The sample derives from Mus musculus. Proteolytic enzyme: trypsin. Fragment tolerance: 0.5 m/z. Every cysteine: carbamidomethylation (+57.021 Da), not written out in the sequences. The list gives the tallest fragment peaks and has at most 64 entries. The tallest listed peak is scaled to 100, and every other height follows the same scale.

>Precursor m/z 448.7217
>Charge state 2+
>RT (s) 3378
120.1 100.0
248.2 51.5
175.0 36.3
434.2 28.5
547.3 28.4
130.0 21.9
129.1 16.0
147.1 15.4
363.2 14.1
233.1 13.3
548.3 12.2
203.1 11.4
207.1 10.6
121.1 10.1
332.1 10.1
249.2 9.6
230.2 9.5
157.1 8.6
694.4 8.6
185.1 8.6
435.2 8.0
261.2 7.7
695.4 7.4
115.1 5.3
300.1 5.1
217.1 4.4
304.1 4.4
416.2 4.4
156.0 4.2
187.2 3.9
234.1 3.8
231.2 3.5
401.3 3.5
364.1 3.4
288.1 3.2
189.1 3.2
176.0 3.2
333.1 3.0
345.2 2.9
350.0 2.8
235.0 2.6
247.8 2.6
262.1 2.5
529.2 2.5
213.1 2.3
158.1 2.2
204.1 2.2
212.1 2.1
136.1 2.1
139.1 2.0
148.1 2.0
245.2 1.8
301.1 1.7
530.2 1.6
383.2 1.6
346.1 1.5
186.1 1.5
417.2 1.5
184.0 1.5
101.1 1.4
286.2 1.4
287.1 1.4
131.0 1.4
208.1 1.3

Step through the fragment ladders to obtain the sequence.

Precursor m/z 448.7217, charge 2+, neutral mass 895.429 Da.

Reading the y ions from the C-terminus, with water plus a proton (19.018) as the start:
y1 147.1: +128.1 = K/Q
y2 248.2: +101.1 = T
y3 363.2: +115.0 = D
y4 434.2: +71.0 = A
y5 547.3: +113.1 = L/I
y6 694.4: +147.1 = F
Step from the final y ion to the whole peptide (MH+): 202.0 = tentatively A + M, or D + S, or T + T, order unknown

Result: [202.0 Da]FLADT(K/Q), incomplete where a mass is shown. L = Leu or Ile.

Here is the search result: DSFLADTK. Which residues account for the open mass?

202.0 = DS (calculated 202.059)
The whole peptide comes to 895.429 Da, against 895.429 measured.

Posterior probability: 0.99
Fragment assignments:
imm. F: 120.1
y2: 248.2
a2: 175.0
y4: 434.2
y5: 547.3
y1-NH3: 130.0
y1-H2O: 129.1
y1: 147.1
y3: 363.2
y5+i: 548.3
b2: 203.1
b3-H2O: 332.1
y2-H2O: 230.2
y6: 694.4
b2-H2O: 185.1
y4+i: 435.2
y4-H2O: 416.2
y3+i: 364.1
y3-H2O: 345.2
y5-H2O: 529.2